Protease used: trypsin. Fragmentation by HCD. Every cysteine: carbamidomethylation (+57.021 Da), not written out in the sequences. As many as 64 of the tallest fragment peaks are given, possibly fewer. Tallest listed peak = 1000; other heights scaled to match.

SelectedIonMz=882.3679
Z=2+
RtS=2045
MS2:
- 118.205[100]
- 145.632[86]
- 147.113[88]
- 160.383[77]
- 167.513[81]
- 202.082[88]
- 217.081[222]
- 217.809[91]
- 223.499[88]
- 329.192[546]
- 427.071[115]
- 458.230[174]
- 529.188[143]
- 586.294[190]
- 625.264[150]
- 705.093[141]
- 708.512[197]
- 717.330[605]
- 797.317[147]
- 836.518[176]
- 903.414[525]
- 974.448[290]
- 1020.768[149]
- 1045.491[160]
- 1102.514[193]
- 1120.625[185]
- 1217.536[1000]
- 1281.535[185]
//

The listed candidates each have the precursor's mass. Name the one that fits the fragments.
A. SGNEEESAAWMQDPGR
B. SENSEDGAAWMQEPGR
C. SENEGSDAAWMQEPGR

Candidate B, SENSEDGAAWMQEPGR. Matches among the b and y ions: 1 for A, 10 for B and 8 for C.

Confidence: 99%
Explained peaks:
y3 329.192
y4 458.230
y5 586.294
y6 717.330
y7 903.414
y8 974.448
y9 1045.491
y10 1102.514
y11 1217.536
b2 217.081
b5-H2O 529.188
internal NS 202.082